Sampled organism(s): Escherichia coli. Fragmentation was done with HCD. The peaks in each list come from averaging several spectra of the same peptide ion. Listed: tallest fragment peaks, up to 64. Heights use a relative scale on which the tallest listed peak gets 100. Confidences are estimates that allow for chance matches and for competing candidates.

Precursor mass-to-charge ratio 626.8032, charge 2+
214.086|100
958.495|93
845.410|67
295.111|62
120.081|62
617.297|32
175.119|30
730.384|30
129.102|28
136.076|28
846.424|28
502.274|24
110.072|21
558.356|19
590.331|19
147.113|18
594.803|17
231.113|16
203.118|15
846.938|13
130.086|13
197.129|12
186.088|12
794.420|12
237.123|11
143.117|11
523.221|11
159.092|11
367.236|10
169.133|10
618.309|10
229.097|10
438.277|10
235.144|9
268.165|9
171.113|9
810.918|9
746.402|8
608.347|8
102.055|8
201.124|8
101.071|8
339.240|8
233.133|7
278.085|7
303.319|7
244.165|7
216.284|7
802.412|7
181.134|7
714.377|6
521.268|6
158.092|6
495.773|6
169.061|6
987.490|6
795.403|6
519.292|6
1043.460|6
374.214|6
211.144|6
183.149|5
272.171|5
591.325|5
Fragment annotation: 958.495 = y8; 845.410 = y7; 295.111 = b2; 120.081 = imm(F); 617.297 = y5; 175.119 = y1; 730.384 = y6; 846.424 = y7 13C; 502.274 = y4; 594.803 = p-CH4SO 2+; 231.113 = b2-CH4SO; 523.221 = b4; 618.309 = y5 13C; 101.071 = imm(Q); 158.092 = y1-NH3; 374.214 = y3
Peptide matches: {"FM[Oxidation]IDIDQAQR": "99%"}
Chemical formula: C53H85N15O18S | Calculated monoisotopic mass: 1251.5918 Da | Intensity explained: 47% | Backbone bonds with an ion: 7 of 9 | Protein match: Guanosine-5'-triphosphate,3'-diphosphate pyrophosphatase (gppA, P25552) | Protein's organism: Escherichia coli | Order not shown by the fragments: F1-M2, A8-Q9